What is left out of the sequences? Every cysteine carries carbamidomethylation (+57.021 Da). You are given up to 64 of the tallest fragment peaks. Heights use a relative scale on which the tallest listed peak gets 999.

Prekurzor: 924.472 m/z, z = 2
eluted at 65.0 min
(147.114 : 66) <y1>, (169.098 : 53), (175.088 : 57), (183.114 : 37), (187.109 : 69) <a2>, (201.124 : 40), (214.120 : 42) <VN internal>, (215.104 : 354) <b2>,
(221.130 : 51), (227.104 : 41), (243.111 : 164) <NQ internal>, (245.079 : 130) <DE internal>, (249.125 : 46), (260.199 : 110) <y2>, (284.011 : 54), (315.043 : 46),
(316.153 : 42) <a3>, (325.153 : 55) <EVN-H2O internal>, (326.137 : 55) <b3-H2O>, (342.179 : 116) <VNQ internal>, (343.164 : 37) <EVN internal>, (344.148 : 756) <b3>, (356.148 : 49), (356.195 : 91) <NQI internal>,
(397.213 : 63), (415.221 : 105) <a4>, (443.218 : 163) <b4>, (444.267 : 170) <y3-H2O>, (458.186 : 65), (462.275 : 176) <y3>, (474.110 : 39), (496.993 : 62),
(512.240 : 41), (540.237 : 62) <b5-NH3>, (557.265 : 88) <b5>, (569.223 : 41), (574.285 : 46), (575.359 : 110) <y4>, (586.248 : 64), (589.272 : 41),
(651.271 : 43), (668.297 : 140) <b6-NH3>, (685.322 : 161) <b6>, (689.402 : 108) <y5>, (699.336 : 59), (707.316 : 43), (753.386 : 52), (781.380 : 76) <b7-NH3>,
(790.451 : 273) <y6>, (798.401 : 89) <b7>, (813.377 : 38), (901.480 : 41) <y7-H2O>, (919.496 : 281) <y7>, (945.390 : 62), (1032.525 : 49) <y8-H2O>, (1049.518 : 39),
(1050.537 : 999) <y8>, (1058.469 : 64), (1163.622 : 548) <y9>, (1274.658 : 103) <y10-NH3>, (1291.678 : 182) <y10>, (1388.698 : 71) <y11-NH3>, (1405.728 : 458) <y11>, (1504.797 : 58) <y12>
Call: VDEVNQIMETNLW(+15.99)LK
Confidence: 99%
Other possibilities: nothing close
Molecular formula: C81H130N20O27S | Intensity explained: 83% | Backbone bonds with an ion: 13 of 14

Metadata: The origin of the sample is Homo sapiens. Cleavage enzyme: trypsin. The peptide ions were fragmented by HCD.